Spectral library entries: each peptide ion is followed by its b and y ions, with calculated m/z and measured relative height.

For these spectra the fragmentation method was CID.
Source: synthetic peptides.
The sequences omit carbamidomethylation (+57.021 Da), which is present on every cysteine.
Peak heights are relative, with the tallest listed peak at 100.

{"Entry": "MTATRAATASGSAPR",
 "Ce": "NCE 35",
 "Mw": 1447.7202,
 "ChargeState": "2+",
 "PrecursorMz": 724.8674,
 "peak_mz": [233.095,272.172,343.209,352.181,405.180,430.241,487.262,522.781,561.281,573.305,574.294,589.285,608.823,632.318,645.331,659.347,703.356,746.379,804.403,817.416,875.440,888.453,962.472,1019.494,1044.554,1106.526,1177.563,1216.639,1274.616],
 "I": [3,6,4,1,4,4,38,4,16,9,19,3,6,6,18,4,100,24,3,51,7,56,7,6,3,12,41,3,7],
 "annotation": ["b2","y2","y3","b7²⁺","b4","y4","y5","y11²⁺","b5","y12²⁺","y6","b13²⁺","y13²⁺","b6","y7","y14²⁺","b7","y8","b8","y9","b9","y10","b10","b11","y11","b12","b13","y13","b14"]}

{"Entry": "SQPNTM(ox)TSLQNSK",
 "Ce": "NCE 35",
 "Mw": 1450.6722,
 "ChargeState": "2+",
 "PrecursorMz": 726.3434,
 "peak_mz": [216.098,618.798,676.362,777.410,1025.493,1236.589],
 "I": [1,100,2,2,1,12],
 "annotation": ["b2","y11²⁺","y6","y7","y9","y11"]}

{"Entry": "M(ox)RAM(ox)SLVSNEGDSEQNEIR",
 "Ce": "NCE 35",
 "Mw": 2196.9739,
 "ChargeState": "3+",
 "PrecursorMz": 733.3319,
 "peak_mz": [288.203,304.144,305.128,330.177,361.670,411.204,417.246,438.215,454.720,495.728,511.742,522.216,524.239,531.289,576.263,588.760,604.774,609.248,645.781,659.347,662.287,689.297,705.803,722.332,738.832,770.324,788.390,795.374,821.401,834.354,838.890,875.422,891.375,908.433,912.407,947.926,955.896,990.449,1012.438,1022.476,1047.470,1151.518,1176.513,1323.567,1377.588],
 "I": [24,33,8,2,8,10,25,6,10,2,12,10,14,45,100,16,27,10,24,53,78,96,63,88,4,16,29,6,69,53,6,49,35,20,6,29,49,29,75,35,57,12,8,2,4],
 "annotation": ["y2","b2","b5²⁺","y5²⁺","b6²⁺","b7²⁺","y3","y7²⁺","b8²⁺","y8²⁺","b9²⁺","b4","y9²⁺","y4","b10²⁺","y10²⁺","b11²⁺","b5","y11²⁺","y5","b12²⁺","y12²⁺","b13²⁺","b6","y13²⁺","b14²⁺","y6","y14²⁺","b7","b15²⁺","y15²⁺","y7","b16²⁺","b8","y16²⁺","y17²⁺","b17²⁺","y8","b18²⁺","b9","y9","b10","y10","b12","y12"]}